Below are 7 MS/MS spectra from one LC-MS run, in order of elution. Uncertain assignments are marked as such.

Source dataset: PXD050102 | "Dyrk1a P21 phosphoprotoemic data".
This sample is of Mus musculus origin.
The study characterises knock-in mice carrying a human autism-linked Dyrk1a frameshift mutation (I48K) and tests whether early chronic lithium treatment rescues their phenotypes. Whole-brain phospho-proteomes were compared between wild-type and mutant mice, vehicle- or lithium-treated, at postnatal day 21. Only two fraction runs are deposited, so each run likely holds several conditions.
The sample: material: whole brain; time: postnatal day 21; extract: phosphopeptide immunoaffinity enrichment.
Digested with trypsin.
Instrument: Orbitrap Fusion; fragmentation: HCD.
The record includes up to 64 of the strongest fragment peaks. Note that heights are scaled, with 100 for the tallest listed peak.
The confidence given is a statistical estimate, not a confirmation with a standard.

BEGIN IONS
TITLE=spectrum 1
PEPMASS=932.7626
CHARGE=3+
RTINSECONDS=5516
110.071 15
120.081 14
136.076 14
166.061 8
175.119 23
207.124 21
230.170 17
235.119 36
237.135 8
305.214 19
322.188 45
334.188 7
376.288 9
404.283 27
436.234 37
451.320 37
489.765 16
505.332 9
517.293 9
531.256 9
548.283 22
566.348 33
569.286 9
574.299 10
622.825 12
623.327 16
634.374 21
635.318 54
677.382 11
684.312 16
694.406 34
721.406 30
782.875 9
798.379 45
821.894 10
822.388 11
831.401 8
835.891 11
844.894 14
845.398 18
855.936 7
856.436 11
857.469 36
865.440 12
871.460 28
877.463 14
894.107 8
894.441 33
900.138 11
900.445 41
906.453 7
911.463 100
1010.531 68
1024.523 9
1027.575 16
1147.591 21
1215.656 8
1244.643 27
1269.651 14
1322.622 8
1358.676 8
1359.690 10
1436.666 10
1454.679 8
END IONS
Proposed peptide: [TMTpro]-VTESS[Phospho]SFSGGDNPHVLYSPEFR (0.50) / [TMTpro]-VTESSS[Phospho]FSGGDNPHVLYSPEFR (0.35) / [TMTpro]-VTESSSFS[Phospho]GGDNPHVLYSPEFR (0.10)
The fragments leave the site open.
Taxon: Mus musculus
Marked peaks for the leading candidate:
- 911.463: y7
- 1010.531: y8
- 635.318: y5
- 798.379: y6
- 322.188: y2
- 235.119: int(PH)
- 894.441: y7-NH3
- 721.406: b4
- 1244.643: y10
- 404.283: b1
- 175.119: y1
- 548.283: y4
- 634.374: b3
- 207.124: int(PH-CO)
- 1147.591: y9
- 305.214: cleaved tag
- 845.398: b14-H3PO4 2+ isotope
- 623.327: y10 2+ isotope
- 110.071: imm H
- 844.894: b14-H3PO4 2+
- 877.463: b6-H3PO4
- 120.081: imm F
- 136.076: imm Y
- 622.825: y10 2+
- 1359.690: y11 isotope
- 574.299: y9 2+
- 531.256: y4-NH3
- 376.288: a1
- 1024.523: b7-H3PO4
- 505.332: b2
- 237.135: int(HV)
- 1358.676: y11
- 1454.679: b12-H3PO4
- 334.188: int(PHV)

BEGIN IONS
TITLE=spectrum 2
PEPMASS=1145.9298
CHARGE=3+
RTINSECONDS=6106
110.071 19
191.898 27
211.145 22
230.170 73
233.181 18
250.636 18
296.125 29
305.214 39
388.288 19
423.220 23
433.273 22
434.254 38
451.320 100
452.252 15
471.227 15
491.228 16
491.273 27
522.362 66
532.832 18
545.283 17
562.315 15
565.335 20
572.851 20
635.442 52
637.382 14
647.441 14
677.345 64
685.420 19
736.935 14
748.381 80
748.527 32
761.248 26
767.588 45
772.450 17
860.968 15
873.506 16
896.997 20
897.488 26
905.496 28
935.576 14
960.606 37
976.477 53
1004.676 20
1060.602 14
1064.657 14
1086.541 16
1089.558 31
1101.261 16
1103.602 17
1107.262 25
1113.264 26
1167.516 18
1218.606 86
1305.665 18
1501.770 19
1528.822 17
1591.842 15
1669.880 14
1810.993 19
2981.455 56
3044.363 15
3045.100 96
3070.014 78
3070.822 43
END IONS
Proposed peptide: [TMTpro]-QEDAPMIEPLVPEETK[TMTpro]QSS[Phospho]GEK[TMTpro] picked at isotope +1 (0.65) / [TMTpro]-QEDAPMIEPLVPEETK[TMTpro]QS[Phospho]SGEK[TMTpro] picked at isotope +1 (0.20)
The fragments leave the site open.
Taxon: Mus musculus
Marked peaks for the leading candidate:
- 451.320: y1
- 1218.606: b8
- 748.381: b4
- 677.345: b3
- 976.477: b6
- 305.214: cleaved tag
- 1089.558: b7
- 905.496: y11-H3PO4 2+
- 433.273: b1
- 1501.770: y21 2+
- 545.283: b2-NH3
- 562.315: b2
- 471.227: int(PMIE)
- 637.382: y3

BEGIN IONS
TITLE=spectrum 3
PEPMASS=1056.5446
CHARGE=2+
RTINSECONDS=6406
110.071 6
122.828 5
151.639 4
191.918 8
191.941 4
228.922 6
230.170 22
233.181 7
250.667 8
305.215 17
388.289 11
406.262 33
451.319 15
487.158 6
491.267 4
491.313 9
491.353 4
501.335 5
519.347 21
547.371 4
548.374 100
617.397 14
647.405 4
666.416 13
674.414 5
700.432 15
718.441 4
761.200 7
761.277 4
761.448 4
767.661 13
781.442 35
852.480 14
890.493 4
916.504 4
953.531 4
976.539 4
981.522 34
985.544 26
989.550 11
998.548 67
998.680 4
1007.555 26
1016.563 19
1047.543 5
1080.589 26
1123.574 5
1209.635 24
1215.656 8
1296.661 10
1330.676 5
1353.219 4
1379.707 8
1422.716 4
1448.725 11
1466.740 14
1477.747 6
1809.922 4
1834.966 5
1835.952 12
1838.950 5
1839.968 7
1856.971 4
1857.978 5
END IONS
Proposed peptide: [TMTpro]-TIFDAEVESTS[Phospho]PK[TMTpro] (0.95)
Calculated monoisotopic mass: 2111.0685 Da
Intensity explained: 53%
Taxon: Mus musculus
Marked peaks:
- 548.374: y2
- 781.442: b4
- 981.522: b6
- 406.262: b1
- 1080.589: b7
- 1007.555: prec-H3PO4 2+
- 1209.635: b8
- 519.347: b2
- 305.215: cleaved tag
- 451.319: y1
- 852.480: b5
- 1466.740: b11-H3PO4
- 617.397: y3-H3PO4
- 666.416: b3
- 1296.661: b9
- 1379.707: b10-H2O
- 501.335: b2-H2O
- 1047.543: prec-H2O 2+
- 953.531: a6
- 718.441: y4-H3PO4
- 491.353: a2

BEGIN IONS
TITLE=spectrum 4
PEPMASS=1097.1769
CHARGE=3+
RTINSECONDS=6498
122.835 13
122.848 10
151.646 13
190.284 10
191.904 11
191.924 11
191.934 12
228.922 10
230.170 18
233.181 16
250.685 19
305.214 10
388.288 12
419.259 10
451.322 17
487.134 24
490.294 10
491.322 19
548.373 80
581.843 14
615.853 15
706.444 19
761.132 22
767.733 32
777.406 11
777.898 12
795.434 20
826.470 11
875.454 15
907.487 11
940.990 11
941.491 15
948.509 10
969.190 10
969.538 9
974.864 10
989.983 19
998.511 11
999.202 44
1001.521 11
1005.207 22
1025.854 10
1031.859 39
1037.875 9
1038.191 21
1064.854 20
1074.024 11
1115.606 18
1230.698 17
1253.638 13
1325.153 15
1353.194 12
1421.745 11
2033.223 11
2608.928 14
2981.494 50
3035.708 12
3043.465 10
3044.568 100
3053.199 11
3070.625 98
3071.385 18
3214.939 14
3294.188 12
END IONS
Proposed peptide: [TMTpro]-NAASFPLRS[Phospho]PQPVC[Carbamidomethyl]S[Phospho]PAGS[Phospho]DGTPK[TMTpro] (0.85)
Calculated monoisotopic mass: 3288.4938 Da
Intensity explained: 22%
Taxon: Mus musculus
Marked peaks:
- 548.373: y2
- 795.434: b5
- 706.444: y4
- 989.983: b15-H3PO4 2+
- 1115.606: y9-H3PO4
- 451.322: y1
- 1230.698: b9-H3PO4
- 615.853: b9-H3PO4 2+
- 875.454: b13 2+
- 826.470: b13-H3PO4 2+
- 1074.024: b17-H3PO4 2+
- 419.259: b1
- 305.214: cleaved tag
- 490.294: b2

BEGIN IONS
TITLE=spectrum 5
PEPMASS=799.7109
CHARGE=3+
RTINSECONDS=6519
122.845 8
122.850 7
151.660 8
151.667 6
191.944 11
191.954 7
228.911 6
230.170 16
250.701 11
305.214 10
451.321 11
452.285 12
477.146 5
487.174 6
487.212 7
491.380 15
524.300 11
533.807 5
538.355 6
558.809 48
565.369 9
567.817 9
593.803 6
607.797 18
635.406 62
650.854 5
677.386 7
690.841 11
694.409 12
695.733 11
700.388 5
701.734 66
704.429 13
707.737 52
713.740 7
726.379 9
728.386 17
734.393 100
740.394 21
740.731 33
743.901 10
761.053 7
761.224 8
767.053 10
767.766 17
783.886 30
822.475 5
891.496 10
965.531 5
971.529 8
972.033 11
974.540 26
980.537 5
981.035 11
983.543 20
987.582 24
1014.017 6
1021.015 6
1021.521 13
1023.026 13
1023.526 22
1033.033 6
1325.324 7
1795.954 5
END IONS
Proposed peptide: [TMTpro]-FLEQS[Phospho]RS[Phospho]PSVS[Phospho]PSK[TMTpro] (0.95)
Calculated monoisotopic mass: 2396.1077 Da
Intensity explained: 22%
Taxon: Mus musculus
Marked peaks:
- 635.406: y3
- 987.582: y7-H3PO4
- 607.797: b7-H3PO4 2+
- 704.429: y4-H3PO4
- 452.285: b1
- 694.409: b3
- 451.321: y1
- 524.300: b6-H3PO4 2+
- 891.496: b5-H3PO4
- 767.053: prec-H3PO4 3+
- 305.214: cleaved tag
- 565.369: b2
- 538.355: y2
- 822.475: b4

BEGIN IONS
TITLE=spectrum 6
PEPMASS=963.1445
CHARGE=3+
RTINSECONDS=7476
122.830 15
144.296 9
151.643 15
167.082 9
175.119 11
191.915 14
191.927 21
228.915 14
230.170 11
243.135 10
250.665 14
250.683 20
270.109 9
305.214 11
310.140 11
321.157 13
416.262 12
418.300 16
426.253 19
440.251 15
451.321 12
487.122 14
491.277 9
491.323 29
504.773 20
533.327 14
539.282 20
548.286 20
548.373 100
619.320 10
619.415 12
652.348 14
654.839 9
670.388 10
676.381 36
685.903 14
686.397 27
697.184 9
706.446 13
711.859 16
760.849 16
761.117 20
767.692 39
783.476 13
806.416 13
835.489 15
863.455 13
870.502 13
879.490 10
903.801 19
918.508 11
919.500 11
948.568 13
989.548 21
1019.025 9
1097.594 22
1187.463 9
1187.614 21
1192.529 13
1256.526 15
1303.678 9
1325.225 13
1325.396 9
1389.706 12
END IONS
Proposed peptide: [TMTpro]-LDHLSSS[Phospho]APGS[Phospho]PPDLLESAPK[TMTpro] picked at isotope +1 (0.55) / [TMTpro]-LDHLSS[Phospho]SAPGS[Phospho]PPDLLESAPK[TMTpro] picked at isotope +1 (0.35)
The fragments leave the site open.
Taxon: Mus musculus
Marked peaks for the leading candidate:
- 548.373: y2
- 1097.594: b8-H3PO4
- 418.300: b1
- 835.489: y5
- 685.903: y10 2+
- 533.327: b2
- 706.446: y4
- 948.568: y6
- 870.502: b5
- 783.476: b4
- 451.321: y1
- 619.415: y3
- 310.140: int(PPD)
- 305.214: cleaved tag
- 670.388: b3

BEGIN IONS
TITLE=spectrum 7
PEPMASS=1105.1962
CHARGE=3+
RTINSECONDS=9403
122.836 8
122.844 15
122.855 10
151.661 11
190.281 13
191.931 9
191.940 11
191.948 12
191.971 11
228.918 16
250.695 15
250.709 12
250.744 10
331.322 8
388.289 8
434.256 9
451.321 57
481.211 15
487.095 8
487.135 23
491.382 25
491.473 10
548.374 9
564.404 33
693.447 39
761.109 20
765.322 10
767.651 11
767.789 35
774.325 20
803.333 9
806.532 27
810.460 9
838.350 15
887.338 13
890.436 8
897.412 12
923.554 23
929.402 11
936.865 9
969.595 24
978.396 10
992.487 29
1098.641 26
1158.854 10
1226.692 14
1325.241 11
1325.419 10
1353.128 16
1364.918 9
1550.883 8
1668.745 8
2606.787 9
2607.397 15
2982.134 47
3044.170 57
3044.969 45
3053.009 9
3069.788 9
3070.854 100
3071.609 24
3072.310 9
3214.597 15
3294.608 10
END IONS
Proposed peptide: [TMTpro]-ARS[Phospho]M[Oxidation]DSS[Phospho]DLSDGAVTLQEYLELK[TMTpro] picked at isotope +1 (0.35) / [TMTpro]-ARS[Phospho]M[Oxidation]DSSDLS[Phospho]DGAVTLQEYLELK[TMTpro] picked at isotope +1 (0.30) / [TMTpro]-ARS[Phospho]M[Oxidation]DS[Phospho]SDLSDGAVTLQEYLELK[TMTpro] picked at isotope +1 (0.20) / [TMTpro]-ARSM[Oxidation]DSS[Phospho]DLS[Phospho]DGAVTLQEYLELK[TMTpro] picked at isotope +1 (0.05)
The fragments leave the site open.
Taxon: Mus musculus
Marked peaks for the leading candidate:
- 451.321: y1
- 693.447: y3
- 564.404: y2
- 806.532: y4
- 1098.641: y6
- 969.595: y5
- 774.325: b11-H3PO4 2+
- 481.211: b5 2+
- 838.350: b13-H3PO4 2+
- 1226.692: y7
- 887.338: b13 2+
- 897.412: b5-CH4SO
- 978.396: b15-H2O 2+